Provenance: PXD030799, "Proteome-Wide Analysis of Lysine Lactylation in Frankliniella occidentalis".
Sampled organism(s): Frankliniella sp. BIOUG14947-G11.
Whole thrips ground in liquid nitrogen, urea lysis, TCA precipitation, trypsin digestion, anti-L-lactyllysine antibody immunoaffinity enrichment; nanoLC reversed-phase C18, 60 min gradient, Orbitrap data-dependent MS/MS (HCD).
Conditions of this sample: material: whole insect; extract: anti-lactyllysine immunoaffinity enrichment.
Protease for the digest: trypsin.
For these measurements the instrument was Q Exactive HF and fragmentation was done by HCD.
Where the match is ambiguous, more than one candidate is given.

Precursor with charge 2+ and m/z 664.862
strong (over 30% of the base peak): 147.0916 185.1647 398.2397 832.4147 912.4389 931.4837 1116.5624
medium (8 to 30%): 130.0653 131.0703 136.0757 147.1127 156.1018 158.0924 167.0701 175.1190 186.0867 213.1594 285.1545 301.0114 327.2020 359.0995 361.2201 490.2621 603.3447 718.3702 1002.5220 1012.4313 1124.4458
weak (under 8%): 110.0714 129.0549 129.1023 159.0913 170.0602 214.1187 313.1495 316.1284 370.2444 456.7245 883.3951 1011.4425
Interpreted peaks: 175.1190 (y1) | 361.2201 (y2) | 490.2621 (y3) | 603.3447 (y4) | 718.3702 (y5) | 832.4147 (y6) | 931.4837 (y7) | 1002.5220 (y8) | 1116.5624 (y9) | 213.1594 (b2) | 327.2020 (b3) | 398.2397 (b4) | 158.0924 (y1-NH3) | 185.1647 (a2) | 370.2444 (a4) | 186.0867 (internal NA) | 214.1187 (internal VN) | 285.1545 (internal VNA)
Candidate: LVNAVNDIEK(cm)R
Confidence: likely